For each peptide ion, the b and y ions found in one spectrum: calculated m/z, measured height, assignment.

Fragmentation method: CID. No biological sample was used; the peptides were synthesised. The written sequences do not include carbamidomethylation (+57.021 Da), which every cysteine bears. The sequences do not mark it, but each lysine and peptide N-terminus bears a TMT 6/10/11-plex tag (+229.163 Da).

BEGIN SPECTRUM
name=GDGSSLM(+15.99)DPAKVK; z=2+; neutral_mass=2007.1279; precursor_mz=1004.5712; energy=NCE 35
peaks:
(376.2757, 43) "y1";(402.2186, 43) "b2";(475.3441, 29) "y2";(546.2721, 14) "b4";(633.3041, 14) "b5";(746.3882, 14) "b6";(803.9656, 100) "y11++";(816.9370, 29) "b12++"
(832.6021, 71) "y3";(893.4236, 14) "b7";(1000.6919, 29) "y5";(1008.4506, 14) "b8";(1115.7189, 14) "y6";(1606.9238, 43) "y11";(1632.8667, 14) "b12"
END SPECTRUM

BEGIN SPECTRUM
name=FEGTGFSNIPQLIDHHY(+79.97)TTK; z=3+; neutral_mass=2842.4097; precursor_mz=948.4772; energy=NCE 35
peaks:
(376.2757, 26) "y1";(377.2386, 15) "b1";(411.2040, 1) "y4++";(477.3234, 8) "y2";(479.7335, 26) "y5++";(506.2812, 18) "b2";(548.2629, 85) "y6++";(563.3027, 4) "b3"
(578.3711, 25) "y3";(605.7764, 14) "y7++";(662.3184, 10) "y8++";(664.3503, 8) "b4";(718.8605, 16) "y9++";(721.3718, 17) "b5";(782.8898, 48) "y10++";(821.4008, 44) "y4"
(831.4161, 100) "y11++";(868.4402, 26) "b6";(887.9582, 19) "y12++";(955.4723, 8) "b7";(958.4597, 19) "y5";(988.4957, 13) "y14++";(1012.0154, 21) "b16++";(1062.0299, 19) "y15++"
(1069.5151, 46) "b8";(1090.5405, 11) "y16++";(1095.5186, 18) "y6";(1133.5303, 14) "b17++";(1141.0645, 4) "y17++";(1169.5752, 12) "y18++";(1182.5992, 97) "b9";(1184.0541, 52) "b18++"
(1210.5455, 16) "y7";(1234.0964, 6) "y19++";(1234.5779, 9) "b19++";(1279.6520, 4) "b10";(1323.6296, 9) "y8";(1407.7106, 10) "b11";(1436.7136, 5) "y9";(1520.7947, 16) "b12"
(1564.7722, 4) "y10";(1633.8788, 12) "b13";(1661.8250, 9) "y11";(1748.9056, 32) "b14";(1885.9646, 2) "b15"
END SPECTRUM

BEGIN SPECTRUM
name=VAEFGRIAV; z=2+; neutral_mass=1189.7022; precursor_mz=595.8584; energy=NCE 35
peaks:
(189.1234, 3) "y2";(229.6579, 3) "y4++";(302.2074, 3) "y3";(329.2386, 29) "b1";(400.2757, 17) "b2";(431.7427, 11) "y8++";(445.2583, 100) "b6++";(458.3085, 4) "y4"
(501.8003, 25) "b7++";(515.3300, 9) "y5";(529.3184, 78) "b3";(537.3189, 60) "b8++";(662.3984, 64) "y6";(676.3867, 20) "b4";(733.4082, 12) "b5";(791.4410, 14) "y7"
(862.4781, 70) "y8";(889.5093, 1) "b6"
END SPECTRUM

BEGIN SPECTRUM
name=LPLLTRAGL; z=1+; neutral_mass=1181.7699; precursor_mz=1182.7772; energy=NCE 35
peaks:
(343.2543, 14) "b1";(416.2616, 4) "y4";(440.3070, 9) "b2";(517.3093, 7) "y5";(553.3911, 50) "b3";(630.3933, 12) "y6";(666.4752, 70) "b4";(743.4774, 4) "y7"
(767.5228, 41) "b5";(840.5302, 70) "y8";(923.6240, 100) "b6";(994.6611, 23) "b7";(1051.6825, 67) "b8"
END SPECTRUM

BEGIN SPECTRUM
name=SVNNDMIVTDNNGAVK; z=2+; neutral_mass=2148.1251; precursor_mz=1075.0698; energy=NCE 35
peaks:
(376.2757, 67) "y1";(416.2707, 8) "b2";(475.3441, 12) "y2";(530.3136, 21) "b3";(546.3813, 12) "y3";(603.4027, 25) "y4";(644.3565, 12) "b4";(695.8817, 4) "y11++"
(717.4457, 17) "y5";(759.3834, 100) "b5";(810.4167, 8) "y13++";(831.4886, 75) "y6";(890.4240, 46) "b6";(916.9724, 8) "y15++";(946.5155, 29) "y7";(1003.5080, 62) "b7"
(1047.5632, 83) "y8";(1102.5764, 50) "b8";(1146.6316, 42) "y9";(1203.6241, 8) "b9";(1259.7157, 12) "y10";(1318.6510, 58) "b10";(1390.7562, 46) "y11";(1432.6940, 8) "b11"
(1505.7831, 8) "y12";(1546.7369, 12) "b12";(1603.7583, 4) "b13";(1619.8260, 8) "y13";(1674.7954, 12) "b14";(1733.8690, 4) "y14";(1773.8639, 17) "b15"
END SPECTRUM

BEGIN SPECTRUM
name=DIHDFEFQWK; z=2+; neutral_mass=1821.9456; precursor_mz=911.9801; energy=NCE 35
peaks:
(345.1971, 43) "b1";(376.2757, 24) "y1";(429.2214, 3) "b5++";(458.2812, 22) "b2";(562.3550, 31) "y2";(567.2769, 8) "b7++";(595.3401, 20) "b3";(631.3062, 3) "b8++"
(683.3431, 8) "y8++";(690.4136, 18) "y3";(710.3671, 97) "b4";(724.3458, 2) "b9++";(739.8851, 8) "y9++";(837.4821, 48) "y4";(857.4355, 25) "b5";(966.5247, 17) "y5"
(986.4781, 32) "b6";(1113.5930, 100) "y6";(1133.5465, 11) "b7";(1228.6200, 34) "y7";(1261.6051, 26) "b8";(1365.6790, 30) "y8";(1447.6843, 13) "b9";(1478.7629, 13) "y9"
END SPECTRUM

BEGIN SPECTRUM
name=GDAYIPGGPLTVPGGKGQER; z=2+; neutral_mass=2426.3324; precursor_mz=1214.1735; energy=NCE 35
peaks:
(402.2186, 10) "b2";(473.2557, 7) "b3";(636.3190, 30) "b4";(749.4031, 40) "b5";(839.9755, 15) "y15++";(846.4559, 1) "b6";(896.5176, 3) "y16++";(903.4774, 3) "b7"
(960.4988, 4) "b8";(978.0493, 3) "y17++";(1013.5678, 21) "y18++";(1057.5516, 42) "b9";(1062.5963, 2) "b18++";(1127.1177, 4) "b19++";(1156.6636, 7) "y9";(1170.6356, 15) "b10"
(1257.7113, 4) "y10";(1271.6833, 4) "b11";(1370.7953, 12) "y11";(1467.8481, 6) "y12";(1524.8695, 4) "y13";(1581.8474, 4) "b15";(1678.9437, 100) "y15";(1792.0278, 5) "y16"
(1955.0912, 2) "y17"
END SPECTRUM

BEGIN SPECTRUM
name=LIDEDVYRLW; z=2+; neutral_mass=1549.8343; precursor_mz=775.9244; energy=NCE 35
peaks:
(343.2543, 17) "b1";(456.3383, 17) "b2";(571.3653, 92) "b3";(617.3375, 58) "b8++";(673.8795, 33) "b9++";(700.4079, 17) "b4";(736.4141, 100) "y5";(815.4348, 92) "b5"
(851.4410, 17) "y6";(914.5032, 17) "b6";(980.4836, 58) "y7";(1077.5665, 8) "b7";(1095.5105, 17) "y8";(1208.5946, 33) "y9"
END SPECTRUM

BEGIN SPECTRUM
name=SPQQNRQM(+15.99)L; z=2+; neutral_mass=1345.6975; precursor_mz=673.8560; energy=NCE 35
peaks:
(317.2022, 50) "b1";(542.3136, 25) "b3";(608.3087, 25) "b8++";(1030.5099, 100) "y8"
END SPECTRUM

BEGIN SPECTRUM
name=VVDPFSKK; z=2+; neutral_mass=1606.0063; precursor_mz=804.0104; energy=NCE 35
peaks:
(329.2386, 46) "b1";(376.2757, 100) "y1";(428.3070, 2) "b2";(484.3207, 4) "y4++";(532.8470, 2) "y5++";(543.3340, 60) "b3";(590.3605, 28) "y6++";(616.3762, 15) "b7++"
(639.8947, 33) "y7++";(640.3867, 68) "b4";(733.5336, 19) "y2";(787.4551, 90) "b5";(820.5657, 4) "y3";(874.4872, 6) "b6";(967.6341, 3) "y4";(1064.6869, 56) "y5"
(1179.7137, 3) "y6";(1231.7451, 42) "b7";(1278.7822, 82) "y7"
END SPECTRUM

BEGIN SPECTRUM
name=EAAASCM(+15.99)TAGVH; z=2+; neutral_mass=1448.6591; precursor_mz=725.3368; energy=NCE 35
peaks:
(255.1452, 3) "y2";(312.1666, 9) "y3";(359.2128, 7) "b1";(383.2037, 9) "y4";(430.2499, 4) "b2";(484.2514, 7) "y5";(501.2870, 12) "b3";(572.3242, 17) "b4"
(631.2868, 5) "y6";(659.3562, 14) "b5";(791.3174, 5) "y7";(819.3868, 10) "b6";(878.3495, 5) "y8";(949.3866, 3) "y9";(966.4222, 6) "b7";(1020.4237, 5) "y10"
(1067.4698, 10) "b8";(1091.4608, 9) "y11";(1138.5070, 20) "b9";(1195.5284, 19) "b10";(1294.5969, 100) "b11"
END SPECTRUM

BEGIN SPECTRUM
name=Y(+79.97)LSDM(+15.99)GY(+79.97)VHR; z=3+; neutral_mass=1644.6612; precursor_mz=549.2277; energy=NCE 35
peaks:
(156.5926, 1) "y2++";(175.1190, 25) "y1";(206.1268, 2) "y3++";(312.1779, 21) "y2";(327.6416, 5) "y4++";(356.1523, 32) "y5++";(411.2463, 40) "y3";(429.6700, 93) "y6++"
(473.1999, 82) "b1";(487.1835, 36) "y7++";(530.6995, 54) "y8++";(586.2839, 100) "b2";(587.2416, 21) "y9++";(654.2759, 21) "y4";(673.3160, 16) "b3";(711.2974, 87) "y5"
(736.2820, 42) "b9++";(788.3429, 81) "b4";(858.3328, 7) "y6";(935.3783, 14) "b5";(973.3597, 2) "y7";(992.3998, 5) "b6";(1334.4978, 1) "b8"
END SPECTRUM